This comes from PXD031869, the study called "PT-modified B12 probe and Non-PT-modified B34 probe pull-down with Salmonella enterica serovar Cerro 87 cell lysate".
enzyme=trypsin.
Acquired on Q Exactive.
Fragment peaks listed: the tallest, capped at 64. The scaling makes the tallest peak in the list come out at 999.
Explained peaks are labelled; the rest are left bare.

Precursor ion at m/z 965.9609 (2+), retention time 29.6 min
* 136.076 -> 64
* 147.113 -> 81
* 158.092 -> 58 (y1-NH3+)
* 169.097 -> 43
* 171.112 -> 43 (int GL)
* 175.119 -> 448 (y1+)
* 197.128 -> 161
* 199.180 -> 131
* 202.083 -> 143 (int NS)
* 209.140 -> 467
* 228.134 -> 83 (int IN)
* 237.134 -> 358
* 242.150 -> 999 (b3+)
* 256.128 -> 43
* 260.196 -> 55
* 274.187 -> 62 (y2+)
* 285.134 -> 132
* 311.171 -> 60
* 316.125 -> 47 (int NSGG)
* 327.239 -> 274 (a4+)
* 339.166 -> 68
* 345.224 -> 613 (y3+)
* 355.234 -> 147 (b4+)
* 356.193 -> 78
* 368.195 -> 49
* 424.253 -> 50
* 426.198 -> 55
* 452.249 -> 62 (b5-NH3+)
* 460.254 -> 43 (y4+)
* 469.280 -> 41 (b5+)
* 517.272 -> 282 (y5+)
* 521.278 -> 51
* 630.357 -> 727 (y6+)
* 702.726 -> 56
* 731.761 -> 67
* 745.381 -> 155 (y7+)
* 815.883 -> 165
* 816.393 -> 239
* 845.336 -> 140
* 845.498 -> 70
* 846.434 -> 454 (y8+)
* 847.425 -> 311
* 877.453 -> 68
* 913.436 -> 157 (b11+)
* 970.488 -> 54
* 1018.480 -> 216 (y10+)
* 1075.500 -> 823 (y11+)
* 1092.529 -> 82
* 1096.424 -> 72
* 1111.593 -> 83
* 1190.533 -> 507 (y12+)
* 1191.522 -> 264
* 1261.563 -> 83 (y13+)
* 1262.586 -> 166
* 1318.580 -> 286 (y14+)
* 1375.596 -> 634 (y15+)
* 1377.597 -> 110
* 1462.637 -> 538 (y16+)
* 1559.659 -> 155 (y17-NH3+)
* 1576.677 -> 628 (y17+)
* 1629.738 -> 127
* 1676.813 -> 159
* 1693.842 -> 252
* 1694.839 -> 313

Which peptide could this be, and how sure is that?
AGLINSGGADGGDTDLGDAVR (0.99)

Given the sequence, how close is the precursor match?
The calculated m/z is 965.9587, so the error is +2.3 ppm.

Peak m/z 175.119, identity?
The m/z 175.119 peak is y1+, meaning the last residue (R), charge 1+.